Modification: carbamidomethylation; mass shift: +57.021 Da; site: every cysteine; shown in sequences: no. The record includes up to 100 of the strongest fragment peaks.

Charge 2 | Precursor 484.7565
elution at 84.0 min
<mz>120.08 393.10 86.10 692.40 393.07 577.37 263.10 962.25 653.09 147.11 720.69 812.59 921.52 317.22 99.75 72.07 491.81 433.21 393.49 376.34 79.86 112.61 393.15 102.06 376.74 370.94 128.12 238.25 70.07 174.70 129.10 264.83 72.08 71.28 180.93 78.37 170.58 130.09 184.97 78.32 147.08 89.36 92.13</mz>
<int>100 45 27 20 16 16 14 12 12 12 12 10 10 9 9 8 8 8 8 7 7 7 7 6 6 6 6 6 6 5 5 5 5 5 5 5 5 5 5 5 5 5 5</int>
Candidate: (+42.01)-SFDFLGIK
Assignment confidence: 98%
Other possibilities: none close
Mods: acetylation on the N-terminus; Calculated monoisotopic mass: 967.5015 Da; Precursor error: -3.1 ppm; Bond coverage: 4 of 7; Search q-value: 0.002; Neutral mass: 967.498 Da
Fragment assignments: 86.10: L/I immonium, 102.06: a1, 120.08: F immonium, 129.10: y1-H2O, 130.09: y1-NH3, 147.11: y1, 317.22: y3, 433.21: internal-DFLG, 577.37: y5, 692.40: y6

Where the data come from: Derived from Schistosoma mansoni. The sample: material: esophageal fragment of adult worm; time: adult, 45 days after mouse infection. Digestion: trypsin. Data were collected on Q Exactive HF.